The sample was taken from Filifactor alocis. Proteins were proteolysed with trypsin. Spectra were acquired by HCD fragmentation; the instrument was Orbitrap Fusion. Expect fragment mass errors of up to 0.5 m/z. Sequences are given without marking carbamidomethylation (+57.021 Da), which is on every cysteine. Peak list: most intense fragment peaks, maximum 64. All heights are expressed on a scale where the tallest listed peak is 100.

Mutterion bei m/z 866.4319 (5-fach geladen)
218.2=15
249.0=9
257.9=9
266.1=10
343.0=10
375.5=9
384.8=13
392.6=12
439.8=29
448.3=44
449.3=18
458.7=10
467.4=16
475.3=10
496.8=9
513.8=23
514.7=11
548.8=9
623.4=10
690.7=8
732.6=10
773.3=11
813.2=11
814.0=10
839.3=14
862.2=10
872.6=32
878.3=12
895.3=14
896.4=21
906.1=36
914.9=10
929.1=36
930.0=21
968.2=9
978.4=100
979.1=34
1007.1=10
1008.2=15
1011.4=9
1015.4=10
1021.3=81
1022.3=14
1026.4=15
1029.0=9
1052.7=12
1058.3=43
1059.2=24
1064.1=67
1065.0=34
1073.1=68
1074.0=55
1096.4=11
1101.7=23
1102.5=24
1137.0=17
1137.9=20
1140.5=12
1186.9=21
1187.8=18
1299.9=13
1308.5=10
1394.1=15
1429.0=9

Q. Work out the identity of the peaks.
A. 218.2 y2, 249.0 b2-NH3, 266.1 b2, 448.3 b7++, 475.3 b4-NH3, 513.8 b8++, 732.6 y12++, 773.3 y7, 872.6 y23+++, 895.3 b7, 929.1 y25+++, 968.2 y17++, 978.4 y26+++, 979.1 b16++, 1021.3 y27+++, 1026.4 b8, 1064.1 y28+++ or y19-H2O++, 1073.1 y19++, 1101.7 y29+++, 1137.0 y20++ or b29+++, 1186.9 y21++, 1308.5 y23++

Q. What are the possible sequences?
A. QHILM(ox)QQMLQEFAVNEVKPLAADVDEEERFPEETVAK
P(correct): 90%
Could also be: QHILMQQM(ox)LQEFAVNEVKPLAADVDEEERFPEETVAK 10%
Localization is not certain.